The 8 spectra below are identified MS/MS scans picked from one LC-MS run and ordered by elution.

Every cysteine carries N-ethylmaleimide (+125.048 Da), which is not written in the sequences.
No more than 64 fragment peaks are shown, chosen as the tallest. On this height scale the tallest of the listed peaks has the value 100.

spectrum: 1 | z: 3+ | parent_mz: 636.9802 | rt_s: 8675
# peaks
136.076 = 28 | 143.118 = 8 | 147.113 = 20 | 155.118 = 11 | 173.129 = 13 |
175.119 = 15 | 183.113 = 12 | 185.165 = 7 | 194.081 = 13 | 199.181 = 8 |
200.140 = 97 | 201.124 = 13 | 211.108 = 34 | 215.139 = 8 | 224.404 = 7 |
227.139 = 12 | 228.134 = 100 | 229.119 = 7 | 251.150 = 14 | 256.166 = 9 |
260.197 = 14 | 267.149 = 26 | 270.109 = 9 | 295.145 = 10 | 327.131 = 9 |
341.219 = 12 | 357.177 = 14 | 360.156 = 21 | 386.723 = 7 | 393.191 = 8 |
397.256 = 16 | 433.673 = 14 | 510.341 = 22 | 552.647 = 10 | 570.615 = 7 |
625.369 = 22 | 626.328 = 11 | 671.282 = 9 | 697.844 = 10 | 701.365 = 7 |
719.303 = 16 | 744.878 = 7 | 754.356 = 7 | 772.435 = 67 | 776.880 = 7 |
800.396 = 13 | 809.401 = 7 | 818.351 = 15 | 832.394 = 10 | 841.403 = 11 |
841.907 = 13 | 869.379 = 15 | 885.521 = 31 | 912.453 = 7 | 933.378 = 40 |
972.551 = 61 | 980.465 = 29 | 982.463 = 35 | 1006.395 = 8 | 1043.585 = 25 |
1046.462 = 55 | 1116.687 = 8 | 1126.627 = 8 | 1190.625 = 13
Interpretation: VQESAGM[Oxidation]M[Oxidation]ASIFDLHIK
Confidence in the match: 99%
Fragment ions: y1 +K = 147.113, y2 +I = 260.197, y3 +H = 397.256, y4 +L = 510.341, y5 +D = 625.369, y6 +F = 772.435, y6^2 = 386.723, y7 +I = 885.521, y8 +S = 972.551, y9 +A = 1043.585, y10 +M[Oxidation] = 1190.625, y12^2 +GM[Oxidation] = 697.844, y14^2 +SA = 776.880, y15^2 +E = 841.403, b2 +VQ = 228.134, b3 +E = 357.177, b7 = 719.303, y10-CH4SO = 1126.627, y14-CH4SO^2 = 744.878, y15-CH4SO^2 = 809.401, y15-H2O^2 = 832.394, b2-NH3 = 211.108, b10-H2O = 1006.395, a2 = 200.140, int SI-CO = 173.129, int SI-H2O = 183.113, int SI = 201.124, int DL = 229.119, int LH = 251.150, y15^2+i = 841.907

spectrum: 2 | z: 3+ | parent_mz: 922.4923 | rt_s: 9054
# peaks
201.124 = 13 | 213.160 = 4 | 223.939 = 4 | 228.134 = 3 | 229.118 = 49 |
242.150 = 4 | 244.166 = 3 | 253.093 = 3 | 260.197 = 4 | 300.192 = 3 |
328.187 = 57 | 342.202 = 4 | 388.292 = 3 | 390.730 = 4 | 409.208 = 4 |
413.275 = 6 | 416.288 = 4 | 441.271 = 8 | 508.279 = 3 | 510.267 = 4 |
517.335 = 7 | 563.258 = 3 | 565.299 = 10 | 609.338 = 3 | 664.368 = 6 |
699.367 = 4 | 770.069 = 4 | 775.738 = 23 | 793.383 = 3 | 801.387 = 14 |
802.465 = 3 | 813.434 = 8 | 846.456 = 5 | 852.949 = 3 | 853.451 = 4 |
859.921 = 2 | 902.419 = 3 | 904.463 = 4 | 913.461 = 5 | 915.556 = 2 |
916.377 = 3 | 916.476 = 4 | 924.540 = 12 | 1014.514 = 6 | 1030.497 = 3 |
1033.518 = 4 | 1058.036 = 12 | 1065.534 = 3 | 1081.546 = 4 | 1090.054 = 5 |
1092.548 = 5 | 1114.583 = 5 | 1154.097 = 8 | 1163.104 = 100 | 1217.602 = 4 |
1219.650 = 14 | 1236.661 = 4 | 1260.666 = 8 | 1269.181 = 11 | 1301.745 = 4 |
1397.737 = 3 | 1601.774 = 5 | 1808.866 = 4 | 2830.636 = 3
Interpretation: VEVLPISWHGHLHSEELGIDEKLK
Confidence in the match: 99%
Fragment ions: y2 +LK = 260.197, y3 +K = 388.292, y4 +E = 517.335, y7 +GID = 802.465, y8 +L = 915.556, y11 +SEE = 1260.666, y12 +H = 1397.737, y12^2 = 699.367, y15^2 +GHL = 852.949, y17^2 +WH = 1014.514, y18^2 +S = 1058.036, y19^2 +I = 1114.583, y20^2 +P = 1163.104, y21^2 +L = 1219.650, y21^3 = 813.434, y22^2 +V = 1269.181, y22^3 = 846.456, b2 +VE = 229.118, b3 +V = 328.187, b4 +L = 441.271, y20-H2O^2 = 1154.097, a2 = 201.124, a3 = 300.192, a4 = 413.275, int VL = 213.160, int EVL = 342.202, y15^2+i = 853.451

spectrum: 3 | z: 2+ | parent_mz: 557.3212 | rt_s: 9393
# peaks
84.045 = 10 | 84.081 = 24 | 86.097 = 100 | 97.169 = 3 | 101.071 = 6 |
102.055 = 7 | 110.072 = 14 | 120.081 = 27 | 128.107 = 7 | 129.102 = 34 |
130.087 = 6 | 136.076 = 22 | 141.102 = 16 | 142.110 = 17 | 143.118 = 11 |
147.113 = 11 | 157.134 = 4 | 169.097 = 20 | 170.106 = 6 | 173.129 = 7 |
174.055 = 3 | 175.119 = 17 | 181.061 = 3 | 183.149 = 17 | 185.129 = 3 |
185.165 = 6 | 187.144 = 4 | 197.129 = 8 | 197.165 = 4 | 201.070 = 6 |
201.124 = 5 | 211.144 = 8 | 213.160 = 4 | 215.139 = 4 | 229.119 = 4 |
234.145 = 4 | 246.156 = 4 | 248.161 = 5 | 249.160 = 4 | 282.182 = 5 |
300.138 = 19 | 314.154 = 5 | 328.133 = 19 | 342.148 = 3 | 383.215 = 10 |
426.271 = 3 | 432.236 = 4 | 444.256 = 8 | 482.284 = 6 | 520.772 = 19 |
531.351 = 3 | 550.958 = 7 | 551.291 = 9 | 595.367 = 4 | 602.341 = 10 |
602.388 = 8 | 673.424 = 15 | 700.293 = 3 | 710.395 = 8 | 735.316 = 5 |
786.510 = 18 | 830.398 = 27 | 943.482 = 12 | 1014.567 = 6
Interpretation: VCLAAGLITK
Confidence in the match: 99%
Fragment ions: y1 +K = 147.113, y2 +T = 248.161, y5 +GLI = 531.351, y6 +A = 602.388, y7 +A = 673.424, y8 +L = 786.510, y9 +C = 1014.567, b2 +VC = 328.133, y1-H2O = 129.102, y1-NH3 = 130.087, a2 = 300.138, immonium K-NH3 = 84.081, immonium L/I = 86.097

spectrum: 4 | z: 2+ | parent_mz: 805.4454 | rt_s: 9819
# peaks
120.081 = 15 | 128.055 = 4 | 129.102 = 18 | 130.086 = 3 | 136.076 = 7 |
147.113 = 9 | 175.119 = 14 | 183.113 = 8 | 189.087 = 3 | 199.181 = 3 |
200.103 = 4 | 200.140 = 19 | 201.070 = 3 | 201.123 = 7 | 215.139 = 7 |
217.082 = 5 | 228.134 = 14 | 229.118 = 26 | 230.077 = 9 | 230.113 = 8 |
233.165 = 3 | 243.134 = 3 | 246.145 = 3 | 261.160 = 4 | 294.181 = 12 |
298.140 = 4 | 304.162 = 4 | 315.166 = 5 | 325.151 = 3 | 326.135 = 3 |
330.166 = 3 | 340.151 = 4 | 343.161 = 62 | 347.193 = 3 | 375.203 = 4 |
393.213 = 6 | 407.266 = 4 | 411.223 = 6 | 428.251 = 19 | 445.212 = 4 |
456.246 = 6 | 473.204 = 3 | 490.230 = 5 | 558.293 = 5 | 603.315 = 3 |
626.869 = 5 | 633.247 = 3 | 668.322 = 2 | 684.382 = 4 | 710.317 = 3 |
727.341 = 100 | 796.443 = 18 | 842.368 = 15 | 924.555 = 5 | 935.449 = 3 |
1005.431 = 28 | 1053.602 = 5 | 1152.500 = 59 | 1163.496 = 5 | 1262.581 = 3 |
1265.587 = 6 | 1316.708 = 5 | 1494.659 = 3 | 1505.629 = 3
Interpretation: ELDAKEKLFEIFK
Confidence in the match: 99%
Fragment ions: y1 +K = 147.113, y2 +F = 294.181, y3 +I = 407.266, y7 = 924.555, y8 +E = 1053.602, y10^2 +AK = 626.869, y11^2 +D = 684.382, b2 +EL = 243.134, b11 = 1316.708, y1-H2O = 129.102, y1-NH3 = 130.086, b3-H2O = 340.151, b6-H2O = 668.322, a2 = 215.139, a3 = 330.166, precursor-H2O^2 = 796.443, immonium F = 120.081
Looks chimeric with: IDNIFYDPYYER, charge 2, m/z 804.37; its peaks: y1 = 175.119, b2 = 229.118, y2 = 304.162, b3 = 343.161, b4 = 456.246, b5 = 603.315, y5 = 727.341, y6 = 842.368, y7 = 1005.431, y8 = 1152.500, y9 = 1265.587, y11 = 1494.659

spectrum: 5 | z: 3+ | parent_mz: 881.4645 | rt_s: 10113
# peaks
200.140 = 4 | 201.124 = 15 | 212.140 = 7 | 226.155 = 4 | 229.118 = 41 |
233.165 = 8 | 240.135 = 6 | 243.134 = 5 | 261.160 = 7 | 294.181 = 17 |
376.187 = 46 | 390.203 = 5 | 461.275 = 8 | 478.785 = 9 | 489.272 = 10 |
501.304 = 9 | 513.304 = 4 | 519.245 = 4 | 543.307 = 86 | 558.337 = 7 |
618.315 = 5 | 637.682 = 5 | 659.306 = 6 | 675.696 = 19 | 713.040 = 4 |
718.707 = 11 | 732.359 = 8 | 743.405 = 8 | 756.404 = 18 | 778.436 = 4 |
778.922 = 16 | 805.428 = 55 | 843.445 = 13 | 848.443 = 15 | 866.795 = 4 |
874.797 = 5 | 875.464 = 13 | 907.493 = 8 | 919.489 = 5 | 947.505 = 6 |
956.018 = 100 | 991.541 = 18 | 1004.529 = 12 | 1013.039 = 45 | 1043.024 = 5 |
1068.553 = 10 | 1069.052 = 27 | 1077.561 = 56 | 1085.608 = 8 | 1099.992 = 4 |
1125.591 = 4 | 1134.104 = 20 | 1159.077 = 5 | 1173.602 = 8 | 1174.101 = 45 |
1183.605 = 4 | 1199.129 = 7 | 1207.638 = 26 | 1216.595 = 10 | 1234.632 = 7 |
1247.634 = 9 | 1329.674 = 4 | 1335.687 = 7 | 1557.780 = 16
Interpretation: VEFIENPKEASVVDERLEGIVNR
Confidence in the match: 99%
Fragment ions: y5 = 558.337, y8^2 +RLE = 478.785, y9 +E = 1085.608, y9^2 = 543.307, y13^2 = 743.405, y14^2 +A = 778.922, y15^2 +E = 843.445, y16^2 +K = 907.493, y17^2 +P = 956.018, y18^2 +N = 1013.039, y19^2 +E = 1077.561, y20^2 +I = 1134.104, y20^3 = 756.404, y21^2 +F = 1207.638, y21^3 = 805.428, y22^3 +E = 848.443, b2 +VE = 229.118, b3 +F = 376.187, b4 +I = 489.272, b5 +E = 618.315, b6 +N = 732.359, b14 = 1557.780, b18^2 = 1043.024, b22^2 = 1234.632, y10-NH3 = 1183.605, y17-NH3^2 = 947.505, y18-NH3^2 = 1004.529, y19-NH3^2 = 1069.052, y20-NH3^2 = 1125.591, y21-NH3^2 = 1199.129, a2 = 201.124, a4 = 461.275, precursor-H2O^3 = 875.464, int PK = 226.155, int FI-CO = 233.165, int IE = 243.134, int FI = 261.160, int EFI = 390.203, int EFIE = 519.245

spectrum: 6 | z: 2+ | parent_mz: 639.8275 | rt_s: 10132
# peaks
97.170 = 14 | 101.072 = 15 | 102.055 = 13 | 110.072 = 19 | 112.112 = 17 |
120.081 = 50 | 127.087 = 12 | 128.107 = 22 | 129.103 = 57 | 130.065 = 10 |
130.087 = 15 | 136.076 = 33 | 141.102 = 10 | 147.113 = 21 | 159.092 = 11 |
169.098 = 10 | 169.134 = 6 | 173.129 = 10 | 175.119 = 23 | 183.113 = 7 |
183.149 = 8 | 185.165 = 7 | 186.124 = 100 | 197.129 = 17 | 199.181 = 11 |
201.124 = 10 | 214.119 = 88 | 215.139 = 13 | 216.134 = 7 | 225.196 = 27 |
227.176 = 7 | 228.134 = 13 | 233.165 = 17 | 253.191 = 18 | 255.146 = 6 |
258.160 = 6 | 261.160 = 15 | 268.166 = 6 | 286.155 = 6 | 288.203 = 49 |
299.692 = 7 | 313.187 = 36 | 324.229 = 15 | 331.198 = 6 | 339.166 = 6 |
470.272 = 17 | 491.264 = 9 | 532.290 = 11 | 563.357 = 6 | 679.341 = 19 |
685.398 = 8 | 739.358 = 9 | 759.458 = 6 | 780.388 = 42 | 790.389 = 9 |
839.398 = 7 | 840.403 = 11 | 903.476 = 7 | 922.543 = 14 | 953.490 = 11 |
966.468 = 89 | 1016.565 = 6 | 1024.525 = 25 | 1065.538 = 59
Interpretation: NVVWTFEDIR
Confidence in the match: 99%
Fragment ions: y1 +R = 175.119, y2 +I = 288.203, y5 +FED = 679.341, y6 +T = 780.388, y7 +W = 966.468, y8 +V = 1065.538, b2 +NV = 214.119, b3 +V = 313.187, a2 = 186.124, int VW-CO = 258.160, int VW = 286.155, immonium E = 102.055, immonium F = 120.081, immonium W = 159.092

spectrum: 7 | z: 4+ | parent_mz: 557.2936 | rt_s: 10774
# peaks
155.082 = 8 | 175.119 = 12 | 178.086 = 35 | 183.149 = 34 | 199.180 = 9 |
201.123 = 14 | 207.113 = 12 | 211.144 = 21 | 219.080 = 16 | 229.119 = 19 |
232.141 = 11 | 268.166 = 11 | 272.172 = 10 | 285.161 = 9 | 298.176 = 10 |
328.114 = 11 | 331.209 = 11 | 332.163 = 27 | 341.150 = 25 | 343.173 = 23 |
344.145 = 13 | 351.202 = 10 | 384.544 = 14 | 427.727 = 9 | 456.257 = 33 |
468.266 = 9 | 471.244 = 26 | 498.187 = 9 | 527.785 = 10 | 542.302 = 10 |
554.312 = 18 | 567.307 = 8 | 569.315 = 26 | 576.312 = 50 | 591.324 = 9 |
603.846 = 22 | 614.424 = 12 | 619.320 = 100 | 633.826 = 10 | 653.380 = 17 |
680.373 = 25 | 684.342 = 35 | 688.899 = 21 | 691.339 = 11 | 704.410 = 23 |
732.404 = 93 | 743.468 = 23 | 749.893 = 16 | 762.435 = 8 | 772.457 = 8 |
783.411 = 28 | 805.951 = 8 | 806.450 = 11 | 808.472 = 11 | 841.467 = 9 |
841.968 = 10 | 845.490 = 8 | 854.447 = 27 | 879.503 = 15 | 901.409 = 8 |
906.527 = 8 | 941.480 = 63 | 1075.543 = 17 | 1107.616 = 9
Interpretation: RADIYLLDDPLSAVDTHVGR
Confidence in the match: 99%
Fragment ions: y1 +R = 175.119, y2 +G = 232.141, y3 +V = 331.209, y4 +H = 468.266, y5 +T = 569.315, y5^2 = 285.161, y6 +D = 684.342, y7 +V = 783.411, y8 +A = 854.447, y8^2 = 427.727, y9 +S = 941.480, y9^2 = 471.244, y10^2 +L = 527.785, y11^2 +P = 576.312, y11^3 = 384.544, y12^2 +D = 633.826, y13^2 +D = 691.339, b3 +RAD = 343.173, b4 +I = 456.257, b5 +Y = 619.320, b6 +L = 732.404, b7 +L = 845.490, b9 +DD = 1075.543, y11-H2O^2 = 567.307, a5 = 591.324, a6 = 704.410, int PL-CO = 183.149, int LS = 201.123, int PL = 211.144, int DI = 229.119, int PLS = 298.176, int DDP = 328.114, int LDD = 344.145
Looks chimeric with: M[Oxidation]ALPIASFAVVEVAKPHLGEK, charge 4, m/z 556.56; its peaks: b2 = 219.080, b3 = 332.163, b5 = 542.302, y6 = 680.373, y7 = 808.472, y8 = 879.503, y10 = 1107.616

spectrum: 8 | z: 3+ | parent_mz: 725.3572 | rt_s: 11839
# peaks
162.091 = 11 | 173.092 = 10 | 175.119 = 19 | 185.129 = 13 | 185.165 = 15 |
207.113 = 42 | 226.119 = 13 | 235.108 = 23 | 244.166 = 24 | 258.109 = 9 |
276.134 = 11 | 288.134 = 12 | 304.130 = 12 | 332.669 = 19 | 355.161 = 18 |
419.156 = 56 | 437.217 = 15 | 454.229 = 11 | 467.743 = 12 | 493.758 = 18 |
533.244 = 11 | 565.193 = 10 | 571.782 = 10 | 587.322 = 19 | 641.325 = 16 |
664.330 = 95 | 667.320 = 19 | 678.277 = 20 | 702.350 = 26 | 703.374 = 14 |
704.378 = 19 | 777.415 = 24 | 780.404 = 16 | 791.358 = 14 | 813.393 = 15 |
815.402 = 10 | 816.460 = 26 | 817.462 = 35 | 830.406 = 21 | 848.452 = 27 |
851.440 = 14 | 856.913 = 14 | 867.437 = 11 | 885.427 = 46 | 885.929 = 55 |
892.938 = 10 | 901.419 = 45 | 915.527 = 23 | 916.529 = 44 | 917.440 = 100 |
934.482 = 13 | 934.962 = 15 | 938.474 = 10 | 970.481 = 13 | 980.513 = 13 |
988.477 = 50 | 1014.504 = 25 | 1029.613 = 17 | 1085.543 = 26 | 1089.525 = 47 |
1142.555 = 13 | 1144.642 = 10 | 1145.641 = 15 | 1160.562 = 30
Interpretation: FSPFHDGLLATASQDCLVK
Confidence in the match: 99%
Fragment ions: y4 = 587.322, y5 +D = 702.350, y6 +Q = 830.406, y7 +S = 917.440, y8 +A = 988.477, y9 +T = 1089.525, y10 +A = 1160.562, y17^2 = 970.481, b2 +FS = 235.108, b8 = 901.419, b9 +L = 1014.504, b10 +A = 1085.543, y10-H2O = 1142.555, y10-H2O^2 = 571.782, a2 = 207.113, int PFHDGL = 667.320

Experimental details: The sample comes from Drosophila melanogaster. Experimental condition: strain: S2R+; material: cells; genotype: control knockdown (lacZ dsRNA). The protease here was trypsin. Mass spectrometer: Q Exactive Plus. Fragmentation method: HCD.